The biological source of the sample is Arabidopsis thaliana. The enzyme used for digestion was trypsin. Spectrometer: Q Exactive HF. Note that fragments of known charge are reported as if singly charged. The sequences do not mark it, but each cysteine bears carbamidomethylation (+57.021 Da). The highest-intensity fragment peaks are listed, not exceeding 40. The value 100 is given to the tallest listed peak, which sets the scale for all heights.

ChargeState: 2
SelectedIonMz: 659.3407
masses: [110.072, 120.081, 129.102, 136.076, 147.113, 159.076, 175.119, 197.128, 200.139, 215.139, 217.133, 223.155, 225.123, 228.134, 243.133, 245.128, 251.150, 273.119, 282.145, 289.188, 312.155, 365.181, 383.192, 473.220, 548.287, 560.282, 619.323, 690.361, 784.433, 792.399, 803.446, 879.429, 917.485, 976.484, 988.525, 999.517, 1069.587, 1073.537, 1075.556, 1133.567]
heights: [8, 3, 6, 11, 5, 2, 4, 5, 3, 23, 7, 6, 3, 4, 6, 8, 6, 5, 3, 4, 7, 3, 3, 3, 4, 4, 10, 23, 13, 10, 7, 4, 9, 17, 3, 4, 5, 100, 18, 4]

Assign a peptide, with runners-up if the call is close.
EISANIAACVAAK (prob. 90%)

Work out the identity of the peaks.
147.113	y1
289.188	y3
548.287	y5
619.323	y6
690.361	y7
803.446	y8
917.485	y9
988.525	y10
1075.556	y11
243.133	b2
129.102	y1-H2O
200.139	y2-H2O
225.123	b2-H2O
312.155	b3-H2O
383.192	b4-H2O
215.139	a2
273.119	int(SAN)

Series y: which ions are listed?
y1, y3, y5, y6, y7, y8, y9, y10 and y11.

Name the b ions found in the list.
b2.

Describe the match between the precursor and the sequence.
That is an error of -6.8 ppm, since the calculated m/z is 659.3452.

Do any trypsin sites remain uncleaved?
There are none.